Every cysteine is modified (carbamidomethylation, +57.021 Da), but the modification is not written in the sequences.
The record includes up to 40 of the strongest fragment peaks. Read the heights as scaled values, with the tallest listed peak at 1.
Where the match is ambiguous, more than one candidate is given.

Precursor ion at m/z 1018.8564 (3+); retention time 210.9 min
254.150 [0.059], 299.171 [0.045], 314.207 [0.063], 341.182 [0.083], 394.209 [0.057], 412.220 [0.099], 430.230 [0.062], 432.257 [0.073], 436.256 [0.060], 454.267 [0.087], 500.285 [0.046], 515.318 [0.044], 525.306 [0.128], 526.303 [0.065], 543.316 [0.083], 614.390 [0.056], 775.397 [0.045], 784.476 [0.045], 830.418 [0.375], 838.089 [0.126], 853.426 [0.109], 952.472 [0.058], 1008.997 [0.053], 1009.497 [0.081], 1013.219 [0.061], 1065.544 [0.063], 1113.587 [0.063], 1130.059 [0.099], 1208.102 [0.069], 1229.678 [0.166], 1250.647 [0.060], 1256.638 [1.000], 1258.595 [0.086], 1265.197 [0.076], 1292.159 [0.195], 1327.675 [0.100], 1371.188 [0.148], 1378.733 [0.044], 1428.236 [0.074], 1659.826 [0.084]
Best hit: SLLSAAPGVELIEDPATNRFPMPTDVTGR
ID confidence: very likely
Error: -0.6 ppm
Matched intensity: 64%
Backbone bonds with an ion: 10 of 28
Neutral mass: 3053.547 Da
Stretches of unproven order: S1-L3, G8-V9, I12-D14, P15-D25, V26-R29
Ions assigned: y(4) 432.257, y(15) 1659.826, y(15)²⁺ 830.418, y(18)²⁺ 1008.997, y(19)²⁺ 1065.544, y(20)²⁺ 1130.059, y(22)²⁺ 1208.102, y(23)²⁺ 1256.638, y(24)²⁺ 1292.159, y(25)²⁺ 1327.675, y(26)²⁺ 1371.188, b(3) 314.207, b(6) 543.316, b(5)-H2O 454.267, b(6)-H2O 525.306, a(6) 515.318, internal PGV 254.150, y(18)²⁺ iso1 1009.497

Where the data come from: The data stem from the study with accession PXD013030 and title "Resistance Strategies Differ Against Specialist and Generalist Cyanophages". The peptides result from digestion with trypsin. Which instrument and fragmentation? Q Exactive and HCD.